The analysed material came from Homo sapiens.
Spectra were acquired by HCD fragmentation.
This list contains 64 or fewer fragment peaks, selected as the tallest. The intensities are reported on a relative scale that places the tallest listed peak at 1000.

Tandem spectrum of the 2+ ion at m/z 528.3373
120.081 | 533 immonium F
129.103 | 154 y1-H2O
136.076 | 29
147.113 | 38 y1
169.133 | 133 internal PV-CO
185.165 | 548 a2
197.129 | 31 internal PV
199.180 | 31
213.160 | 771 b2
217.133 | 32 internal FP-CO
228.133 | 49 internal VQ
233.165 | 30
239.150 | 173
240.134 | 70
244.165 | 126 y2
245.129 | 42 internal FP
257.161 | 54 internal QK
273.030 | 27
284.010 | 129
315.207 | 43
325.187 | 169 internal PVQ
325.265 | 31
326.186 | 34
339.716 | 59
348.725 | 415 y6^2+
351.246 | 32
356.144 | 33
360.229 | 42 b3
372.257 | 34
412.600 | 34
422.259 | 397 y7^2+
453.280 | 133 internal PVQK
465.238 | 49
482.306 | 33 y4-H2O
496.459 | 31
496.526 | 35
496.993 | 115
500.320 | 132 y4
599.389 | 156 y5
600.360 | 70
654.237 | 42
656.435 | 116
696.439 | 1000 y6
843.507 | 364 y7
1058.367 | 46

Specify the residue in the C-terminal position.
Lysine, K.

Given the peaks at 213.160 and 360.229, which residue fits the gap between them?
With a residue mass of 147.068, phenylalanine (F) matches the gap of 147.069.

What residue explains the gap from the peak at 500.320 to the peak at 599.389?
Spacing 99.069 -> valine (V), residue mass 99.068.

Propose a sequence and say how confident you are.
{"VLFPVQKPK": "very high"}

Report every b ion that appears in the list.
b2 and b3.

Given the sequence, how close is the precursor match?
Taking 528.3342 as the calculated m/z, the error equals +5.8 ppm.

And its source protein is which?
Proline-rich acidic protein 1 (PRAP1, Q96NZ9), residues 61 to 69.